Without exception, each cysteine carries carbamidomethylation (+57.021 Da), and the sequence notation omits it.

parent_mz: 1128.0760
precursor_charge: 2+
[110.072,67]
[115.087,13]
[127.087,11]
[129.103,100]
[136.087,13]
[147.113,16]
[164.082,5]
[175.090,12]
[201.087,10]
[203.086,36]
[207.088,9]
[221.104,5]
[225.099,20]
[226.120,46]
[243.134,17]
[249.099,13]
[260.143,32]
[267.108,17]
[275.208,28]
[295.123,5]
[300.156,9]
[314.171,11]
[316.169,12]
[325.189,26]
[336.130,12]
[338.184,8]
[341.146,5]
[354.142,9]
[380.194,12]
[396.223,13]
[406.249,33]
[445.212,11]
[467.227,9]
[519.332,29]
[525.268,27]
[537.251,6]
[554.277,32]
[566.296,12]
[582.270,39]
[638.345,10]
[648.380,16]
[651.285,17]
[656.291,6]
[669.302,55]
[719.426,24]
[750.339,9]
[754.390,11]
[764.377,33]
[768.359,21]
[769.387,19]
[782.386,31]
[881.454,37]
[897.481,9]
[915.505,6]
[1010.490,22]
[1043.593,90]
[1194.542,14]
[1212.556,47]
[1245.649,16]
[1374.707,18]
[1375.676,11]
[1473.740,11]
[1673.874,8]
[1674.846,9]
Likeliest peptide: AMLEHSLVESDPQVAEIMKK
Match confidence: confident, 99%
Theoretical neutral mass: 2254.1337 Da
Precursor mass error: +1.6 ppm
From protein: Serine hydroxymethyltransferase, cytosolic (for, P34898)
Measured neutral mass: 2254.137 Da
Labelled peaks:
* 110.072 = immonium H
* 129.103 = y(1)-H2O+
* 147.113 = y(1)+
* 175.090 = a(2)+
* 201.087 = int. AE
* 203.086 = b(2)+
* 207.088 = int. HS-H2O
* 225.099 = int. HS
* 226.120 = int. PQ
* 243.134 = int. LE
* 249.099 = int. EH-H2O
* 260.143 = int. MK
* 267.108 = int. EH
* 275.208 = y(2)+
* 300.156 = int. VAE
* 314.171 = int. AEI
* 316.169 = b(3)+
* 325.189 = int. PQV
* 336.130 = int. EHS-H2O
* 338.184 = int. HSL
* 341.146 = int. DPQ
* 354.142 = int. EHS
* 380.194 = int. LEH
* 396.223 = int. PQVA
* 406.249 = y(3)+
* 445.212 = b(4)+
* 467.227 = int. LEHS
* 519.332 = y(4)+
* 525.268 = int. PQVAE
* 554.277 = a(5)+
* 582.270 = b(5)+
* 648.380 = y(5)+
* 669.302 = b(6)+
* 754.390 = a(7)+
* 764.377 = b(7)-H2O+
* 782.386 = b(7)+
* 881.454 = b(8)+
* 1010.490 = b(9)+
* 1043.593 = y(9)+
* 1194.542 = b(11)-H2O+
* 1212.556 = b(11)+
* 1245.649 = y(11)+
* 1673.874 = y(15)+

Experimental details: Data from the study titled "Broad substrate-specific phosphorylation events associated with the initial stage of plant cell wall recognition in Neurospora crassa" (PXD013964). Species: Neurospora crassa. Sample details: strain: FGSC 2489; genotype: wild type; medium: Vogel's salts, pre-grown on 2% sucrose; treatment: D-xylose; dose: 2 mM; time: 2 minute. Proteins were proteolysed with trypsin. MS/MS acquired on Q Exactive.